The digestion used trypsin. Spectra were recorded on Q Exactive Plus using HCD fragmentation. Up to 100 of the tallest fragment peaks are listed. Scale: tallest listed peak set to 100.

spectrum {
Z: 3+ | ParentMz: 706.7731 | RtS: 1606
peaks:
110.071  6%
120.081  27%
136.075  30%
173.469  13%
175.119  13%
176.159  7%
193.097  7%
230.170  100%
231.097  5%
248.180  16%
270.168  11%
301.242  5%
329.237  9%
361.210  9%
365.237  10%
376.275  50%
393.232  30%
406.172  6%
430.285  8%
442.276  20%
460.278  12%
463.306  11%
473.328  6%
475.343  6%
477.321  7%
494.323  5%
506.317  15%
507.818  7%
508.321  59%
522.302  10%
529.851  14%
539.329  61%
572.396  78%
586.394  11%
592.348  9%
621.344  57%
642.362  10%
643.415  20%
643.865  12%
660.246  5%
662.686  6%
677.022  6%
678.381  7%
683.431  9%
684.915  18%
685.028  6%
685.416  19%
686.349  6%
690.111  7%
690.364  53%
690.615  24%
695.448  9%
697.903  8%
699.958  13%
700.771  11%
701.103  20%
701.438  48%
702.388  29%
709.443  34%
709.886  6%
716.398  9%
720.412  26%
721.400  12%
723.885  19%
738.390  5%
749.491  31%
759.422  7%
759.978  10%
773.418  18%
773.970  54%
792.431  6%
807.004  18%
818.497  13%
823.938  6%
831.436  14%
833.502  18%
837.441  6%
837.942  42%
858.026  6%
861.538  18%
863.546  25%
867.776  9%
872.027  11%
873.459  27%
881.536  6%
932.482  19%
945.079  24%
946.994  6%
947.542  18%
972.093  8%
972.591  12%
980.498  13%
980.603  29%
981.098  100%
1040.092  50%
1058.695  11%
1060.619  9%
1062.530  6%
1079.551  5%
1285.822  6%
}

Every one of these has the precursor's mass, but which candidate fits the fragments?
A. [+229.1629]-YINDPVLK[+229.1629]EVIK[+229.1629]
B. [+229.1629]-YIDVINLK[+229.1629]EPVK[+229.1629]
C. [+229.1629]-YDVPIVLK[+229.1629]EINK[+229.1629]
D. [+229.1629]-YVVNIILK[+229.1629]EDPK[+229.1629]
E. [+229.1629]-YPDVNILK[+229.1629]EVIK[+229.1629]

B, [+229.1629]-YIDVINLK[+229.1629]EPVK[+229.1629]. Tally of matched b and y ions: 7 for A, 23 for B, 4 for C, 6 for D and 5 for E.

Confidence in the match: confident, 99%
Fragment matches:
136.075  Imm-Y
230.170  tag ion
365.237  a1
376.275  y1
393.232  b1
475.343  y2
506.317  b2
529.851  y5^2
572.396  y3
586.394  y6^2
621.344  b3
643.415  y7^2
683.431  y4-18
699.958  y8^2
700.771  precursor-18^3
701.103  precursor-17^3
701.438  y4
709.443  b8^2
720.412  b4
749.491  y9^2
773.970  b9^2
807.004  y10^2
833.502  b5
863.546  y11^2
872.027  b11^2
947.542  b6
1058.695  y5
1060.619  b7
1285.822  y7